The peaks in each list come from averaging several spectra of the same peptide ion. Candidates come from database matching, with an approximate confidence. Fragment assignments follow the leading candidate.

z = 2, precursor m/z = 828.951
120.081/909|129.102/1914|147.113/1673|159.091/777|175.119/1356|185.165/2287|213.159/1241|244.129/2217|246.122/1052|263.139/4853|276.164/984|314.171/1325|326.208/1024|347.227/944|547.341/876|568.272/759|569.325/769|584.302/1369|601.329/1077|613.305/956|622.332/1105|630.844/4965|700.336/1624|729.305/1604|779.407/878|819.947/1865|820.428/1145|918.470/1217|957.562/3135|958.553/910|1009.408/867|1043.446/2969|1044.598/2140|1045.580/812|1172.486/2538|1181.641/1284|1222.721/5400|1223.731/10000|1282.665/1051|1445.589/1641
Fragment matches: 147.113 -> y1 +K, 347.227 -> y3 +S[Methyl]V, 547.341 -> y5 +SI, 957.562 -> y9, 1044.598 -> y10 +S, 1181.641 -> y11 +H, 1282.665 -> y12 +T, 779.407 -> y14²⁺ +FQ, 613.305 -> b5, 700.336 -> b6 +S, 129.102 -> y1-H2O, 819.947 -> prec-H2O²⁺, 820.428 -> prec-NH3²⁺, 314.171 -> internal VVD, 120.081 -> imm(F), 958.553 -> y9 isotope
Call: VFQTHSPVVDSIS[Methyl]VK, 0.99
Molecular formula: C75H121N19O23
Calculated monoisotopic mass: 1655.8883 Da

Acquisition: Biological source: Escherichia coli. Ions fragmented via HCD.